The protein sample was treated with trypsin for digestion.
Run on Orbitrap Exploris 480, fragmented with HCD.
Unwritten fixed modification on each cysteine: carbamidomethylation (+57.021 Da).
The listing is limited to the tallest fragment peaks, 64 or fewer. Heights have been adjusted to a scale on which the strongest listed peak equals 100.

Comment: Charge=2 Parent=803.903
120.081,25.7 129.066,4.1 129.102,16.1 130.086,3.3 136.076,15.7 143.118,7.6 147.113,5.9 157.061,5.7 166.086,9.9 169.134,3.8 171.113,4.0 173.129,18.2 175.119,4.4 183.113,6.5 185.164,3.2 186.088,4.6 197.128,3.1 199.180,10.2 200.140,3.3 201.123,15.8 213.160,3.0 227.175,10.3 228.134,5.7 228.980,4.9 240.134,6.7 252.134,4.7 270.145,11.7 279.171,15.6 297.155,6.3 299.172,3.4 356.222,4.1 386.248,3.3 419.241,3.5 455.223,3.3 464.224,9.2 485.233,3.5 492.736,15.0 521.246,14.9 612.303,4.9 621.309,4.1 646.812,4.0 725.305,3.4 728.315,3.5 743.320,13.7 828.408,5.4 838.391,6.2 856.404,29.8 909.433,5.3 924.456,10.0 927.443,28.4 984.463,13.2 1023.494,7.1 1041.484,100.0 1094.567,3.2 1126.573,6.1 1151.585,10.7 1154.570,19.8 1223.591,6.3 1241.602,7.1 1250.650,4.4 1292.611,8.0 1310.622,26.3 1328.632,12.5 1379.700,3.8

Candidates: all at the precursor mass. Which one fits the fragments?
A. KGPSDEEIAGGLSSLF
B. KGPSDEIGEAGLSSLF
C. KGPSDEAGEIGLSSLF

A, namely KGPSDEEIAGGLSSLF.

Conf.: very high, 99%
Fragment ions:
- 166.086: y(1) +F
- 279.171: y(2) +L
- 485.233: b(5)
- 743.320: b(7) +EE
- 856.404: b(8) +I
- 927.443: b(9) +A
- 464.224: b(9)^2
- 984.463: b(10) +G
- 492.736: b(10)^2
- 1041.484: b(11) +G
- 521.246: b(11)^2
- 1154.570: b(12) +L
- 1241.602: b(13) +S
- 621.309: b(13)^2
- 1328.632: b(14) +S
- 725.305: b(7)-18
- 838.391: b(8)-18
- 909.433: b(9)-18
- 455.223: b(9)-18^2
- 1223.591: b(13)-18
- 612.303: b(13)-18^2
- 1310.622: b(14)-18
- 828.408: a(8)
- 1126.573: a(12)
- 129.066: int(AG)
- 143.118: int(GL-28)
- 171.113: int(GL)
- 173.129: int(LS-28)
- 183.113: int(LS-18)
- 186.088: int(AGG)
- 201.123: int(LS)
- 228.134: int(GGL)
- 299.172: int(IAGG)
- 120.081: Imm-F